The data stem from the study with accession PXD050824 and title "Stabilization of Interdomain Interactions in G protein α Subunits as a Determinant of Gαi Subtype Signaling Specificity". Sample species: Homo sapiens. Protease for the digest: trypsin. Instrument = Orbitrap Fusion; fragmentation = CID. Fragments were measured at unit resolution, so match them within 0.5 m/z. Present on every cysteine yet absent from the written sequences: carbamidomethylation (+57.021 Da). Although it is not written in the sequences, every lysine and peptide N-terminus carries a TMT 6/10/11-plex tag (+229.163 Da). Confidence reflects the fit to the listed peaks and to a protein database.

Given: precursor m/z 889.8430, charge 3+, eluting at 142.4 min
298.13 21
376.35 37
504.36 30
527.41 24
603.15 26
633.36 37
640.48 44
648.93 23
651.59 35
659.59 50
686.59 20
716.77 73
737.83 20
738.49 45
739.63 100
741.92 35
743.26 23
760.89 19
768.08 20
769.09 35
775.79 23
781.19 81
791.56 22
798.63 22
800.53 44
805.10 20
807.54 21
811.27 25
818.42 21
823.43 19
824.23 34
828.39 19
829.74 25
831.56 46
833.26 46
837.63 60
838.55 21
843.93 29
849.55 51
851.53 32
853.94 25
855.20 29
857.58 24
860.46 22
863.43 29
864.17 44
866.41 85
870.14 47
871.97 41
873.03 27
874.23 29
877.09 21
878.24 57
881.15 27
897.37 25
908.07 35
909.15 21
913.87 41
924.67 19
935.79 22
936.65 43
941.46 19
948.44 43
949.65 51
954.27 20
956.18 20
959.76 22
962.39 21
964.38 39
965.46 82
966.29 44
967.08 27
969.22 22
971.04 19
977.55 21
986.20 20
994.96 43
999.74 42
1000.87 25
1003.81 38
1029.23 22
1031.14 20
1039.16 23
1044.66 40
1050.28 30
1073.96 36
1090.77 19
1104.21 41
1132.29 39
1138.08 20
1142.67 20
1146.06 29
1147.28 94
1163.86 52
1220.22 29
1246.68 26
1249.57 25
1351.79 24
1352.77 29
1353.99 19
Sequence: ILALVPETIHDELQQSFQK
Certainty: 0.99
Could also be: none found
Modifications: only the fixed ones; Molecular formula: C116[13C]8H201N27[15N]2O35; Monoisotopic mass: 2666.5049 Da; Intensity explained: 21%; Bond coverage: 12 of 18; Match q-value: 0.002; Neutral mass: 2666.507 Da; Residues whose order the peaks leave open: I1-A3, P6-H10
Peak assignments: 376.35 -> y1+, 504.36 -> y2+, 527.41 -> b3+, 633.36 -> y3-H2O+, 640.48 -> b4+, 651.59 -> y3+, 716.77 -> b11++, 738.49 -> y4+, 739.63 -> b5+, 781.19 -> b12++, 837.63 -> b13++, 866.41 -> y5+, 977.55 -> y6-NH3+, 1351.79 -> y9+